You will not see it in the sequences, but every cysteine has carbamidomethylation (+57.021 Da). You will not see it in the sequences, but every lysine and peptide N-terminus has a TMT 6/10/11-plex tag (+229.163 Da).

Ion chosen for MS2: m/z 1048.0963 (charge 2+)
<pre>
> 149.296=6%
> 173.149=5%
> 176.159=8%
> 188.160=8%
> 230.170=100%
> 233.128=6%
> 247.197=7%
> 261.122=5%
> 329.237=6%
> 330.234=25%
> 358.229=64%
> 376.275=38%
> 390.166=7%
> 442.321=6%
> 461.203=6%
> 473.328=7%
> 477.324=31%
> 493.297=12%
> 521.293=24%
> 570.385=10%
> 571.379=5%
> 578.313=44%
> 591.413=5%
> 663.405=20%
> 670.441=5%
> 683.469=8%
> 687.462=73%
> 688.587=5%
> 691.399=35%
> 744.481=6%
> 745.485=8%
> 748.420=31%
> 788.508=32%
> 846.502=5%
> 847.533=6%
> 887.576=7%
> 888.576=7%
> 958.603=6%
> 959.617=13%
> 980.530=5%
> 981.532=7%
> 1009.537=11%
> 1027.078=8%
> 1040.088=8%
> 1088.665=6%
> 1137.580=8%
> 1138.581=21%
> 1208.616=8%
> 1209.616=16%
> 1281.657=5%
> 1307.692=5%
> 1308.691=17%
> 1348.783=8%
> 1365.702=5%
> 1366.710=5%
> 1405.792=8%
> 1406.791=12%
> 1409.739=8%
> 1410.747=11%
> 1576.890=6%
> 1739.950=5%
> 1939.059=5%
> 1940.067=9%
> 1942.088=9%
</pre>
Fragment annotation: y1 at 376.275; y2 at 477.324; y4 at 687.462; y5 at 788.508; y6 at 887.576; b1 at 358.229; b2 at 521.293; b3 at 578.313; b4 at 691.399; b5 at 748.420; b8 at 1137.580; b9 at 1208.616; b10 at 1307.692; y4-NH3 at 670.441; a1 at 330.234; a2 at 493.297; a4 at 663.405; PY-CO internal at 233.128; PY internal at 261.122; PYE internal at 390.166; PYEA internal at 461.203; intact tag at 230.170; y6 isotope at 888.576
Possible sequences:
  QYGLGPYEAVTPLTK - 99%
Mods: only the fixed ones
Formula: C92[13C]8H157N19[15N]2O27
Theoretical neutral mass: 2094.1767 Da
Backbone bonds with an ion: 11 of 14
Measured neutral mass: 2094.178 Da
Termini: one end was not made by the enzyme
Order not shown by the fragments: P6-E8, P12-L13

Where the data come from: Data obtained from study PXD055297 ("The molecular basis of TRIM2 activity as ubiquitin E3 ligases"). The study's record names Homo sapiens and Mus musculus. Experimental condition: method: TMT isobaric labelling, high pH reversed-phase fractionation, nanoLC-MS/MS DDA; fraction: fraction 3. Proteolysis: trypsin. Fragment ions were generated by HCD.